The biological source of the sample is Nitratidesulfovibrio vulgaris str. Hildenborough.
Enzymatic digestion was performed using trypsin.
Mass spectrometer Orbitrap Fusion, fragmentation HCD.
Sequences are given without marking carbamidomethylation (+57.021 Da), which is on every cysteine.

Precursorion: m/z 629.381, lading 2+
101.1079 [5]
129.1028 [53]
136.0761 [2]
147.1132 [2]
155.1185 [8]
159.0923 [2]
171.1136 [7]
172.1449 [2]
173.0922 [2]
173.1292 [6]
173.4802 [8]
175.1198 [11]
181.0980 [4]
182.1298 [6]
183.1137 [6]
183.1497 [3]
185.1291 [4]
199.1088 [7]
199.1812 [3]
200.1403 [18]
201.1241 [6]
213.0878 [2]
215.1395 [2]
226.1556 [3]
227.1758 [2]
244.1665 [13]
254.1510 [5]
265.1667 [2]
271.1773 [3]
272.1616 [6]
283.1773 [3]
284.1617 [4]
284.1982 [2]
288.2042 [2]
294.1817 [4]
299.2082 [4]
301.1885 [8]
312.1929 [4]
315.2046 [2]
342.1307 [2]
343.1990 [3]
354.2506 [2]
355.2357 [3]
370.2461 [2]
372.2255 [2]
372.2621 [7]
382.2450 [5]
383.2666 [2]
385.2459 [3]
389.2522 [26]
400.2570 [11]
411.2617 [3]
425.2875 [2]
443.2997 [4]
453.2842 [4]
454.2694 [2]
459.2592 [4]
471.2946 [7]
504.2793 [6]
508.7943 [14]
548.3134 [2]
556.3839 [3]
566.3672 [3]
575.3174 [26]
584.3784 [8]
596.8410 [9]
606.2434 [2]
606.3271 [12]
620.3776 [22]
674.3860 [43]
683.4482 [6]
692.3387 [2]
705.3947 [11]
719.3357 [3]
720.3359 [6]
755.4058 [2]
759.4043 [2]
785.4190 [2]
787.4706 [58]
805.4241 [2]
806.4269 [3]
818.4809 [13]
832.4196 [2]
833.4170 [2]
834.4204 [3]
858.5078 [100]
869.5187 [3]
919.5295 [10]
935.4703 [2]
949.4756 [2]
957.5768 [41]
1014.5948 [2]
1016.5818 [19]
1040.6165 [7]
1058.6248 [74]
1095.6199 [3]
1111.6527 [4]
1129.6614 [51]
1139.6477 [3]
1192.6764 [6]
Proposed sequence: KATVALVADTLR
Conf.: very high
Modifications: none
Theoretical neutral mass: 1256.7452 Da
Share of listed intensity explained: 70%
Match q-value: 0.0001
From protein: ATP synthase subunit alpha (atpA, Q72E02)
Location: 202-213
Precursor neutral mass: 1256.747 Da
Interpreted peaks:
101.1079: a1
171.1136: internal-VA
172.1449: a2
173.0922: internal-AT
173.1292: internal-TV-CO
175.1198: y1
182.1298: b2-H2O
183.1137: b2-NH3
185.1291: internal-AL
200.1403: b2
201.1241: internal-TV
215.1395: internal-TL
254.1510: internal-ATV-H2O
271.1773: y2-NH3
272.1616: internal-ATV
283.1773: b3-H2O
284.1617: b3-NH3
284.1982: internal-VAL
288.2042: y2
301.1885: b3
343.1990: internal-ATVA
355.2357: internal-ALVA
372.2255: y3-NH3
372.2621: a4
382.2450: b4-H2O
383.2666: internal-VALV
385.2459: internal-TVAL
389.2522: y3
400.2570: b4
443.2997: a5
453.2842: b5-H2O
454.2694: b5-NH3
471.2946: b5
504.2793: y4
556.3839: a6
566.3672: b6-H2O
575.3174: y5
584.3784: b6
620.3776: parent-H2O 2+
674.3860: y6
683.4482: b7
787.4706: y7
858.5078: y8
869.5187: b9
957.5768: y9
1040.6165: y10-H2O
1058.6248: y10
1111.6527: y11-H2O
1129.6614: y11